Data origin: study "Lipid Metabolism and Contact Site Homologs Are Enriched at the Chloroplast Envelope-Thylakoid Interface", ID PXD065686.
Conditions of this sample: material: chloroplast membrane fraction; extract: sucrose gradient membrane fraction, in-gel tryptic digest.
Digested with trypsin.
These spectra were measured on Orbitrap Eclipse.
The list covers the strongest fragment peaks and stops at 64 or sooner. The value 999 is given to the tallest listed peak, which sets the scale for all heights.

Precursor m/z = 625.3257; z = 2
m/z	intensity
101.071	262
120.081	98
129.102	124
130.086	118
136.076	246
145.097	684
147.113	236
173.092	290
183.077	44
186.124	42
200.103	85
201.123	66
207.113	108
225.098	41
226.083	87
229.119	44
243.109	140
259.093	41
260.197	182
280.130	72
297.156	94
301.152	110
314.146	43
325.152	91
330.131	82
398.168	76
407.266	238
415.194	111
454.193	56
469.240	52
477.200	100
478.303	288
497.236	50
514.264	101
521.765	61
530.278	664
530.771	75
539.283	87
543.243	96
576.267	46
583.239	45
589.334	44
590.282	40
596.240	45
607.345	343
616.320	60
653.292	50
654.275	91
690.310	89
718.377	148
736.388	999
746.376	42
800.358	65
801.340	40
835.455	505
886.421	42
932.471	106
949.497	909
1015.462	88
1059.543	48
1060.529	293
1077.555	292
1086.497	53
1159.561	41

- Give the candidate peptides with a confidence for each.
  1. TAQNVEEAFIK, probability 99%

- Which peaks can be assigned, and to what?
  {"imm Q": 101.071, "imm F": 120.081, "y1-18": 129.102, "y1-17": 130.086, "a2": 145.097, "y1": 147.113, "b2": 173.092, "internal AQ": 200.103, "internal VE-28": 201.123, "internal VE": 229.119, "internal QN": 243.109, "internal EE": 259.093, "y2": 260.197, "b3": 301.152, "internal AQN": 314.146, "internal EEA": 330.131, "b4-17": 398.168, "y3": 407.266, "b4": 415.194, "internal EEAF": 477.200, "y4": 478.303, "b5-17": 497.236, "b5": 514.264, "y9-18^2": 530.278, "y9-17^2": 530.771, "y9^2": 539.283, "y5-18": 589.334, "y5": 607.345, "p-18^2": 616.320, "y6-18": 718.377, "y6": 736.388, "y7": 835.455, "y8-17": 932.471, "y8": 949.497, "y9-18": 1059.543, "y9-17": 1060.529, "y9": 1077.555}

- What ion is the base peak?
  Ion: y6. m/z: 736.388. Corresponds to the last 6 residues (EEAFIK), charge 1+.

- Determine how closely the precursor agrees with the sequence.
  With a calculated m/z of 625.3248, the error comes to +1.5 ppm.

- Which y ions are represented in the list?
  y1, y2, y3, y4, y5, y6, y7, y8 and y9.

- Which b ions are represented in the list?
  b2, b3, b4 and b5.